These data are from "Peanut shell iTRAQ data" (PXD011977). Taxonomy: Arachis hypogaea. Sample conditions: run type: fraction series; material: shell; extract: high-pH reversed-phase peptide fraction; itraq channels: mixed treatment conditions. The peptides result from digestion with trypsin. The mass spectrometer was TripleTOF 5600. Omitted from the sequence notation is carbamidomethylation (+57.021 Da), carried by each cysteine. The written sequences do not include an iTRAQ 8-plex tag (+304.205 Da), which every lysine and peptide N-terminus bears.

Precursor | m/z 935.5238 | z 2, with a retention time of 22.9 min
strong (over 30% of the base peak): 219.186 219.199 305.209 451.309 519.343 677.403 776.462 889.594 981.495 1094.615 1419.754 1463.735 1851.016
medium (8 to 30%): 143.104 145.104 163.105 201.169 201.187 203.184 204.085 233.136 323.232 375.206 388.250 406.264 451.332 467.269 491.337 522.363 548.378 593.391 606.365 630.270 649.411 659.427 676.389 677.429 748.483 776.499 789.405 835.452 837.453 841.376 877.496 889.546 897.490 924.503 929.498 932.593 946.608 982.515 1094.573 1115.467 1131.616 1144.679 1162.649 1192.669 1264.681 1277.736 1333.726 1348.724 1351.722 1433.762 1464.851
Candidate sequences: {"TLSAVLGSEDAAK": "high, 99%"}
Error: -18.1 ppm | Bond coverage: 12 of 12 | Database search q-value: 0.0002 | Observed mass: 1869.033 Da | Order taken from the database: none
Matched peaks:
tag ion	305.209
b1	406.264
y1	451.309
a2	491.337
b2	519.343
y2	522.363
y3	593.391
b3	606.365
a4	649.411
b4-H2O	659.427
y11^2+	676.389
b4	677.403
a5	748.483
b5	776.499
y5	837.453
b6	889.546
y6	924.503
b7	946.608
y7	981.495
y7 isotope	982.515
y8	1094.615
b9-H2O	1144.679
b9	1162.649
y10	1264.681
b10	1277.736
y11-H2O	1333.726
b11	1348.724
y11	1351.722
b12	1419.754
y12	1464.851